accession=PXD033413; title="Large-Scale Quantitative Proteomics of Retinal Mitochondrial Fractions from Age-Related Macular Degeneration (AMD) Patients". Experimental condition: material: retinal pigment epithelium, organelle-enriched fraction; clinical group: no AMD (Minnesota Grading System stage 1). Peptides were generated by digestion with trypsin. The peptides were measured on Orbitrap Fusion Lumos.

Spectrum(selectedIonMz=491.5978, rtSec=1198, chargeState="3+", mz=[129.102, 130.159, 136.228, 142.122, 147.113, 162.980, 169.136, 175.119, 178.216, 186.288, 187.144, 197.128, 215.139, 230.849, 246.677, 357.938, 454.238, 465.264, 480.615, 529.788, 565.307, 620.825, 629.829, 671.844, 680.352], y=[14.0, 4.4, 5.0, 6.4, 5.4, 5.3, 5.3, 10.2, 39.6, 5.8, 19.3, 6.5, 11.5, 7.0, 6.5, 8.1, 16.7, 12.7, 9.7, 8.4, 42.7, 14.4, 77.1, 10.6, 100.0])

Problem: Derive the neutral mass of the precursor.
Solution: 1471.772 Da = 3 × (m/z − 1.00728).

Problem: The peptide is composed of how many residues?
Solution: Peptide length = 12 residues.

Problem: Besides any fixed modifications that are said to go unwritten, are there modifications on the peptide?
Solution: No modifications to list.

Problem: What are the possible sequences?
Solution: ITEAEKNERVQR (confident, 99%)

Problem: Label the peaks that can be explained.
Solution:
ion	m/z
y1	175.119
a2	187.144
b2-H2O	197.128
b2	215.139
y7 2+	465.264
y8 2+	529.788
y9 2+	565.307
y10-H2O 2+	620.825
y10 2+	629.829
y11-NH3 2+	671.844
y11 2+	680.352

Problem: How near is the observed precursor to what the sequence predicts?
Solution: By calculation the m/z is 491.5987, which means an error of -1.9 ppm.